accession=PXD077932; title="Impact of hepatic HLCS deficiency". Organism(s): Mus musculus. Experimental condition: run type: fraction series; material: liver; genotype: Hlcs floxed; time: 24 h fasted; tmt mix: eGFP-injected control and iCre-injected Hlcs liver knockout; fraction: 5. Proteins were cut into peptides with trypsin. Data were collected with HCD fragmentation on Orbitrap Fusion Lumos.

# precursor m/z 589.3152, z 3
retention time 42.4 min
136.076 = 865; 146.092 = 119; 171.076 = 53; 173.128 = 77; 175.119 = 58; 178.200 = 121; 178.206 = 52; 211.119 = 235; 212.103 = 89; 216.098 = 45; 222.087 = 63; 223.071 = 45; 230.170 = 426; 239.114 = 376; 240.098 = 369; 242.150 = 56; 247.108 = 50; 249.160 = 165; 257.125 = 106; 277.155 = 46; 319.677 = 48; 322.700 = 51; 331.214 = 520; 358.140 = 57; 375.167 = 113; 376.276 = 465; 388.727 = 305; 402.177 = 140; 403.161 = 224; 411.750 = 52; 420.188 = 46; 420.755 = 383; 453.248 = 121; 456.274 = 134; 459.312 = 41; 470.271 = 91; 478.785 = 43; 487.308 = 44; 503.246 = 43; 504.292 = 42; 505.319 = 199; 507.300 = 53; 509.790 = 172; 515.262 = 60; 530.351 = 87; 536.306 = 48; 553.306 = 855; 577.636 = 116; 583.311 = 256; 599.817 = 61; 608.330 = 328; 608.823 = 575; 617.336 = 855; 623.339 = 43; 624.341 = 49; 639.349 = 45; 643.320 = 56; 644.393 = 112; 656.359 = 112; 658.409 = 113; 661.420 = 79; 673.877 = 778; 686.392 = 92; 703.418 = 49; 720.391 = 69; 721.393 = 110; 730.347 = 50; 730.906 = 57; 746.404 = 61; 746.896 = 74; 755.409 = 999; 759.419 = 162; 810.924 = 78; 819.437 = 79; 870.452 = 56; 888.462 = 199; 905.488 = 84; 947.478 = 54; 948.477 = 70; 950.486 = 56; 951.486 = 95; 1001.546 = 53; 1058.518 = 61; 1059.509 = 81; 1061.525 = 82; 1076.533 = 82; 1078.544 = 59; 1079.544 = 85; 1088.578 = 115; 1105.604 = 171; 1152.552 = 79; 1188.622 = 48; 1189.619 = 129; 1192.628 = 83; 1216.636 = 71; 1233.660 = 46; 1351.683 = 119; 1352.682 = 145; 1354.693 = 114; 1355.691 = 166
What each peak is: 376.276 y1 +K[TMT6plex], 505.319 y2 +E, 661.420 y3 +R, 331.214 y3++, 388.727 y4++ +D, 905.488 y5 +E, 453.248 y5++, 509.790 y6++ +I, 1105.604 y7 +S, 553.306 y7++, 1233.660 y8 +Q, 617.336 y8++, 673.877 y9++ +L, 755.409 y10++ +Y, 819.437 y11++ +Q, 257.125 b2 +QQ, 420.188 b3 +Y, 487.308 y2-H2O, 644.393 y3-NH3, 322.700 y3-NH3++, 759.419 y4-NH3, 888.462 y5-NH3, 1001.546 y6-NH3, 1088.578 y7-NH3, 1216.636 y8-NH3, 608.330 y8-H2O++, 608.823 y8-NH3++, 746.404 y10-H2O++, 746.896 y10-NH3++, 810.924 y11-NH3++, 239.114 b2-H2O, 240.098 b2-NH3, 402.177 b3-H2O, 403.161 b3-NH3, 515.262 b4-H2O, 643.320 b5-H2O, 730.347 b6-H2O, 583.311 precursor-H2O+++, 216.098 QS internal, 242.150 LQ internal, 249.160 YL-CO internal, 277.155 YL internal, 136.076 imm(Y), 230.170 whole tag
Best hit: QQYLQSIEDREK[TMT6plex], probability 99%
Mods: a TMT 6/10/11-plex tag on K12
Formula: C73[13C]4H125N20[15N]O26
Precursor mass error: +1.6 ppm
Explained intensity: 70%
Cleavages seen: 11 of 11
Organism: Mus musculus
Neutral mass: 1764.924 Da
Residues whose order the peaks leave open: none